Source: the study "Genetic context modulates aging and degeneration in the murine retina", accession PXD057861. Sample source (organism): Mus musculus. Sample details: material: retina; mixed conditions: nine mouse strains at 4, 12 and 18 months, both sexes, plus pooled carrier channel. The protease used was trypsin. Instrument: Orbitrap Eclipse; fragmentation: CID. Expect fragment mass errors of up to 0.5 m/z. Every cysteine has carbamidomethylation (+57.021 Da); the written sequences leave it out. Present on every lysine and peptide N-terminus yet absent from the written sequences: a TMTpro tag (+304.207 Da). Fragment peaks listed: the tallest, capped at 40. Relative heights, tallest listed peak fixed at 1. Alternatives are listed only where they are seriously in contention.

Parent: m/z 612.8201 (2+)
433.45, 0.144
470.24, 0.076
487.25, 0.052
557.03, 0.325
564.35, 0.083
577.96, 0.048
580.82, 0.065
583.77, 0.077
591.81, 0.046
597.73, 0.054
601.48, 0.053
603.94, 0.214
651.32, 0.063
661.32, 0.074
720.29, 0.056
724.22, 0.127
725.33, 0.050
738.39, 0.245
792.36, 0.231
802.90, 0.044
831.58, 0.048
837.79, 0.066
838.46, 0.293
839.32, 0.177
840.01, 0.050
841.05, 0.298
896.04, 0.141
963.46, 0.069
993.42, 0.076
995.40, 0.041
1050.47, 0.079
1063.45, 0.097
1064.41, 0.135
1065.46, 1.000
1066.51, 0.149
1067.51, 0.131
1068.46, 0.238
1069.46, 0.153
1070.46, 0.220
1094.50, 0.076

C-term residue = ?
That is arginine (R).

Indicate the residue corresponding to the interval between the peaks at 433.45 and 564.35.
The separation is 130.90, consistent with methionine (M) at residue mass 131.04.

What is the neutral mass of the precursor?
Neutral mass: 1223.626 Da; formula: (m/z − 1.00728) × 2.

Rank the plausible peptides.
QMSSPQSR [0.99]

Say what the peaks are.
738.39 = b4, 792.36 = y7, 603.94 = prec-H2O 2+, 433.45 = b1, 564.35 = b2, 1050.47 = b7, 470.24 = y4-NH3, 661.32 = y6, 963.46 = b6, 651.32 = b3, 720.29 = b4-H2O, 487.25 = y4

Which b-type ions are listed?
b1, b2, b3, b4, b6 and b7.

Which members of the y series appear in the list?
y4, y6 and y7.

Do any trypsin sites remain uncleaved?
No.